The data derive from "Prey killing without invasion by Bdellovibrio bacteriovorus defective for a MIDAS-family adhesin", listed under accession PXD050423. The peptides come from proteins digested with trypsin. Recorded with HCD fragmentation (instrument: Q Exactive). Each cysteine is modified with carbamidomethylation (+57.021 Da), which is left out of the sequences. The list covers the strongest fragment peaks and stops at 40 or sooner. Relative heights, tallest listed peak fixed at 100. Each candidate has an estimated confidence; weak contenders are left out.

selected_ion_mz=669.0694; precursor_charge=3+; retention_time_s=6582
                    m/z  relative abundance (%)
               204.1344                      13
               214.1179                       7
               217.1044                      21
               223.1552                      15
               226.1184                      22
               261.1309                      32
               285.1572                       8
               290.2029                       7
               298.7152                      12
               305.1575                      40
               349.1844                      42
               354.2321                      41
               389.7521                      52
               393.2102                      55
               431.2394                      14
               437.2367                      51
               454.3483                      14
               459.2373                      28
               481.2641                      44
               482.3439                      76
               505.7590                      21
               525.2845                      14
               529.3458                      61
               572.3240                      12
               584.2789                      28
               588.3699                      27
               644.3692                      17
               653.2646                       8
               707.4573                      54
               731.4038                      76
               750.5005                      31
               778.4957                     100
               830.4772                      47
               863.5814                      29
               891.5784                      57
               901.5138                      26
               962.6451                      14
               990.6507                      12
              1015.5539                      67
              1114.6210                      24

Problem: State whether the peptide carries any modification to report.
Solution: The answer is no.

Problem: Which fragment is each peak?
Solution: 214.1179: internal VN, 226.1184: internal PQ, 285.1572: internal VNA, 290.2029: b5 2+, 354.2321: b6 2+, 389.7521: b7 2+, 454.3483: a4, 482.3439: b4, 529.3458: y5, 588.3699: b11 2+, 644.3692: y6, 707.4573: b6, 731.4038: y7, 750.5005: a7, 778.4957: b7, 830.4772: y8, 863.5814: a8, 891.5784: b8, 901.5138: y9, 990.6507: b9, 1015.5539: y10, 1114.6210: y11

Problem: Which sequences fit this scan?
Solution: RIIVPQALVNAVSDALVAR
Est. probability: 0.99

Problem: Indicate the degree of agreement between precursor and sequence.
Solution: The error is +1.0 ppm, given a calculated m/z of 669.0687.

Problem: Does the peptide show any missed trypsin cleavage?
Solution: Missed after R1; count 1.

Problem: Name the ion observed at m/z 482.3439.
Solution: That peak, m/z 482.3439, is b4: the first 4 residues (RIIV), charge 1+.

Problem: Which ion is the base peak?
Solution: Peak m/z 778.4957 -> b7: the first 7 residues (RIIVPQA), charge 1+.